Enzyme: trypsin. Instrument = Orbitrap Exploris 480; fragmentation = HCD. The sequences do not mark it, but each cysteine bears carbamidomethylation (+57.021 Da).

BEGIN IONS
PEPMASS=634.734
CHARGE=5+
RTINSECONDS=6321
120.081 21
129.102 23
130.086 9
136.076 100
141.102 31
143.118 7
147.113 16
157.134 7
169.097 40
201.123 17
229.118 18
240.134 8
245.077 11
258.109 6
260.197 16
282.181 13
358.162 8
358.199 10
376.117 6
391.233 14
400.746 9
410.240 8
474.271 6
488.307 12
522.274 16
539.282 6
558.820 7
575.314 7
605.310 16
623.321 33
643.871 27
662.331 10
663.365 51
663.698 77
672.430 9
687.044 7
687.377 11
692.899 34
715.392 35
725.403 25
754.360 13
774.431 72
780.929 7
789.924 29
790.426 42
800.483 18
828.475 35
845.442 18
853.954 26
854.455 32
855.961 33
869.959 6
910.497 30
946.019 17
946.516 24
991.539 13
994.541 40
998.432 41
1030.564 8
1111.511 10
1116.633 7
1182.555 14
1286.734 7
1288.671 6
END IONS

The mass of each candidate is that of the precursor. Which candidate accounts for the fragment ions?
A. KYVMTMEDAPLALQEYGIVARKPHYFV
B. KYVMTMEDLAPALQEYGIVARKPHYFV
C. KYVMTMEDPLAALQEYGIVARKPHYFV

Final answer: B, KYVMTMEDLAPALQEYGIVARKPHYFV.

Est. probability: 90%
Annotated peaks: F immonium = 120.081, Y immonium = 136.076, AP-CO internal = 141.102, AP internal = 169.097, DL-CO internal = 201.123, DL internal = 229.118, APA internal = 240.134, ED internal = 245.077, QE internal = 258.109, LAP internal = 282.181, EDL internal = 358.162, MED internal = 376.117, b3 = 391.233, PALQ internal = 410.240, b4 = 522.274, PALQE internal = 539.282, y9 2+ = 558.820, b5-H2O = 605.310, b5 = 623.321, y11 2+ = 643.871, y5 = 662.331, y17 3+ = 663.365, y17 3+ isotope = 663.698, y18 3+ = 687.044, y18 3+ isotope = 687.377, y12 2+ = 725.403, b6 = 754.360, y13-H2O 2+ = 780.929, y13 2+ = 789.924, y6 = 790.426, y14-NH3 2+ = 845.442, y14 2+ = 853.954, y14 2+ isotope = 854.455, y15 2+ = 910.497, y16 2+ = 946.019, y7 = 946.516, y17 2+ = 994.541, b8 = 998.432, b9 = 1111.511, y9 = 1116.633, b10 = 1182.555, y11 = 1286.734